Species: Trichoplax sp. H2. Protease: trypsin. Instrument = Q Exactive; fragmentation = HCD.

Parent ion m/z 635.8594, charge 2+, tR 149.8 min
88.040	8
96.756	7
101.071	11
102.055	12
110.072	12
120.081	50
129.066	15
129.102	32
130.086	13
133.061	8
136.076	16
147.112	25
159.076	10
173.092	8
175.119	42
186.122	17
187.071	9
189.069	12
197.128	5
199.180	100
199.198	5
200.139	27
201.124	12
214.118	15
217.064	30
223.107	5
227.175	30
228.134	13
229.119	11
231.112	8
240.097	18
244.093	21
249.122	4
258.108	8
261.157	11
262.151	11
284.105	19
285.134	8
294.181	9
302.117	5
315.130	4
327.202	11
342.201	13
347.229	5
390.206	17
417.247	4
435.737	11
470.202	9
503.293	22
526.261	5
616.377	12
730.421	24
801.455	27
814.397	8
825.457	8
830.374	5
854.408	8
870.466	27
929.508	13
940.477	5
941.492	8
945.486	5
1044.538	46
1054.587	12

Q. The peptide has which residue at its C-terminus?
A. Arginine (R).

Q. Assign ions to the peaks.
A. {"y1 +R": 175.119, "y2 +S": 262.151, "y3 +Q": 390.206, "y4 +I": 503.293, "y5 +L": 616.377, "y6 +N": 730.421, "y7 +A": 801.455, "y8 +Q": 929.508, "y9 +D": 1044.538, "b2 +LI": 227.175, "b3 +D": 342.201, "a2": 199.180, "internal DQA": 315.130, "imm. D": 88.040, "imm. Q": 101.071}

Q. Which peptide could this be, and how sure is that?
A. LIDQANLIQSR
Reliability: 0.99

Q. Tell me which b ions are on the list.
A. b2 and b3.